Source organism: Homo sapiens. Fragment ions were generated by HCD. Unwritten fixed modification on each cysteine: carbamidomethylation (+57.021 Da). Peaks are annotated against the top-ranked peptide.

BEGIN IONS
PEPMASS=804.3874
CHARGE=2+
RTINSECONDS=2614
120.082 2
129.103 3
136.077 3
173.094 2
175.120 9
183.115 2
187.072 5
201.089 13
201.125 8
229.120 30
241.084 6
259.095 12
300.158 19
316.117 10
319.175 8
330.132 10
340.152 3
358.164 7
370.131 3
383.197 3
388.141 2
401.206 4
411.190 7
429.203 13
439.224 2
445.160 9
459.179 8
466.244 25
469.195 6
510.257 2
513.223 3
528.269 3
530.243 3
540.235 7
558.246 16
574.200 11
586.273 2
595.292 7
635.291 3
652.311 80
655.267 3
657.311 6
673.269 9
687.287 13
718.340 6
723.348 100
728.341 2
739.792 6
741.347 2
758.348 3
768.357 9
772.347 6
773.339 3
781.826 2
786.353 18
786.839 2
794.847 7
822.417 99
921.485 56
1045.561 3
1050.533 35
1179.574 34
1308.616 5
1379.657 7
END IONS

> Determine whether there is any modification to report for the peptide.
Modifications to report: none.

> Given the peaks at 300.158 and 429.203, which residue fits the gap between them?
The residue matching the gap of 129.045 is glutamate (E), residue mass 129.043.

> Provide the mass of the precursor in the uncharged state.
1606.760 Da, obtained as 2 × (m/z − 1.00728).

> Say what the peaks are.
* 175.120 = y1
* 319.175 = y3
* 466.244 = y4
* 595.292 = y5
* 652.311 = y6
* 723.348 = y7
* 822.417 = y8
* 921.485 = y9
* 1050.533 = y10
* 1179.574 = y11
* 1308.616 = y12
* 1379.657 = y13
* 229.120 = b2
* 300.158 = b3
* 429.203 = b4
* 558.246 = b5
* 687.287 = b6
* 786.353 = b7
* 411.190 = b4-H2O
* 540.235 = b5-H2O
* 201.125 = a2
* 401.206 = a4
* 173.094 = int AE-CO
* 187.072 = int DA
* 201.089 = int AE
* 241.084 = int EE-H2O
* 259.095 = int EE
* 316.117 = int DAE
* 330.132 = int AEE
* 340.152 = int EEV-H2O
* 358.164 = int EEV
* 370.131 = int EEE-H2O
* 388.141 = int EEE
* 445.160 = int DAEE
* 459.179 = int AEEE
* 120.082 = immonium F

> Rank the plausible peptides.
LDAEEEVVAGEFGSR (confidence 99%)

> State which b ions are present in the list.
b2, b3, b4, b5, b6 and b7.